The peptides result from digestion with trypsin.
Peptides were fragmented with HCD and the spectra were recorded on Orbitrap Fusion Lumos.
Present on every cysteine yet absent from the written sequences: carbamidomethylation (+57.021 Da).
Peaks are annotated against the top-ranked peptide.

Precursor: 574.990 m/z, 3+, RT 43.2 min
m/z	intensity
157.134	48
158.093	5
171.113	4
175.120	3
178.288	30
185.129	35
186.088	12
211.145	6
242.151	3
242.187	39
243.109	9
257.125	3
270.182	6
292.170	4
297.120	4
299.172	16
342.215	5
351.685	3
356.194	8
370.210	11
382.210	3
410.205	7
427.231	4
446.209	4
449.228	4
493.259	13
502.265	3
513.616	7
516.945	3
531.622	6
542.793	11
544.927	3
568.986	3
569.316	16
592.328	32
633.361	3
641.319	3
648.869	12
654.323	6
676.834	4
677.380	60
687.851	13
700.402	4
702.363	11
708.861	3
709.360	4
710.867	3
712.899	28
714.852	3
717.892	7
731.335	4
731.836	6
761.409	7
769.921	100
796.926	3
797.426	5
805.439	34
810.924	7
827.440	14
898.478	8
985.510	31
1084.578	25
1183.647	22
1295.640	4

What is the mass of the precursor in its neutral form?
1721.948 Da, where the mass equals 3 times (m/z − 1.00728).

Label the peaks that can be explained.
y6	633.36
y8	827.44
y9	898.48
y10	985.51
y10(2+)	493.26
y11	1084.58
y11(2+)	542.79
y12	1183.65
y12(2+)	592.33
y13(2+)	648.87
y14(2+)	677.38
y15(2+)	712.90
y16(2+)	769.92
y16(3+)	513.62
y17(2+)	805.44
b2	185.13
b3	299.17
b4	370.21
b5	427.23
y2-H2O	242.19
y16-NH3(2+)	761.41
y17-NH3(2+)	796.93
b5-NH3	410.21
a2	157.13
a4	342.22
parent-H2O(3+)	568.99
parent-NH3(3+)	569.32
internal-AN-CO	158.09
internal-GI	171.11
internal-AN	186.09
internal-AGI	242.15
internal-NAG	243.11
internal-ANA	257.13
internal-GIV	270.18
internal-NAGI	356.19
y17-NH3(2+) M+1	797.43

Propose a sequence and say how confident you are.
LANAGIVVSAGHSNATLK - secure, 99%